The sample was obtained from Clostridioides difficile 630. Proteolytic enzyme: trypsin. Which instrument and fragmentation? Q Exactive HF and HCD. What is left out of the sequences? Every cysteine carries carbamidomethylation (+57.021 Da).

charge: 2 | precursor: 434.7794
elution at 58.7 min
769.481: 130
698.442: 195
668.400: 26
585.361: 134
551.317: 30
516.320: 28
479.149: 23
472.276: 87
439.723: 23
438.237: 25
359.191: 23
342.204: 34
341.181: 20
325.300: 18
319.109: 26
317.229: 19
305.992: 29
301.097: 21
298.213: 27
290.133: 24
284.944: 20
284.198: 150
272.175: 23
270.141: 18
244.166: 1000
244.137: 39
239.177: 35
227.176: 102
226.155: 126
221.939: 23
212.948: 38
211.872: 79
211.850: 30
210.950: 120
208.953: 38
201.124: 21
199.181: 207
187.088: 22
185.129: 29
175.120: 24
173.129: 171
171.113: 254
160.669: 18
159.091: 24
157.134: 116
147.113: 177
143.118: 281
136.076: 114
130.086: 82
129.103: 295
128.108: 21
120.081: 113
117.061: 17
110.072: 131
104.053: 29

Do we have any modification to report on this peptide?
No modification to report.

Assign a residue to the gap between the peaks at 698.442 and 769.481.
Between the peaks lies a gap of 71.039, matching alanine (A), for which the residue mass is 71.037.

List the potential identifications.
1. VALIIDPK 99%

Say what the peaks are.
129.103 y1-H2O, 130.086 y1-NH3, 143.118 a2, 147.113 y1, 157.134 internal AL-CO, 171.113 b2, 185.129 internal AL, 199.181 internal LI-CO, 226.155 y2-H2O, 227.176 internal LI, 244.166 y2, 284.198 b3, 298.213 internal ALI, 341.181 y3-H2O, 342.204 internal IID, 359.191 y3, 472.276 y4, 585.361 y5, 698.442 y6, 769.481 y7

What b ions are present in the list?
b2 and b3.